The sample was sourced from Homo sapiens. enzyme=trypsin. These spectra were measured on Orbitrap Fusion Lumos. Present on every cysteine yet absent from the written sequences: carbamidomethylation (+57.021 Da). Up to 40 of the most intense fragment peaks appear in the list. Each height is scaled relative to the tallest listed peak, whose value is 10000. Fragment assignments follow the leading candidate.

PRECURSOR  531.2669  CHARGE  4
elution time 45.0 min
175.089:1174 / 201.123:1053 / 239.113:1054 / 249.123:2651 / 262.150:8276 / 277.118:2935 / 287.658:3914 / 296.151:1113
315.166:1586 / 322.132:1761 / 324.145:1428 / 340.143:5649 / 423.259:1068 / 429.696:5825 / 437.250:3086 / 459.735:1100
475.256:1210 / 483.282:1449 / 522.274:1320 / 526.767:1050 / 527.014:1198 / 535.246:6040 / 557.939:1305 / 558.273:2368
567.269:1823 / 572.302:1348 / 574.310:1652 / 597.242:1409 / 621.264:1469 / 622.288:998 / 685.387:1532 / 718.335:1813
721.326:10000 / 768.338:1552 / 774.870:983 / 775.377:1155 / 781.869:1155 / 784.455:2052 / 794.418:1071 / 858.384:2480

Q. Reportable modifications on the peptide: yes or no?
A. No, nothing to report.

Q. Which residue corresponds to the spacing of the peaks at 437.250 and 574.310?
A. The peaks are 137.060 apart, matching histidine (H) with residue mass 137.059.

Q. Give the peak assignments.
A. y3 +YIK at 423.259; y6 +SFH at 794.418; y11++ at 718.335; y12++ +L at 774.870; b2 +HT at 239.113; b4 +VV at 437.250; b5 +H at 574.310; b5++ at 287.658; b8++ +LAC at 459.735; b13++ at 781.869; b14+++ +H at 567.269; parent-H2O++++ at 526.767; parent-NH3++++ at 527.014; y12++ iso1 at 775.377

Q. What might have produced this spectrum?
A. HTVVHLACICHSFHYIK, very high
Looks chimeric with: FEVIEKPQA [z=2] - b2 at 277.118; y3 at 315.166; y5 at 572.302; y6 at 685.387; y7 at 784.455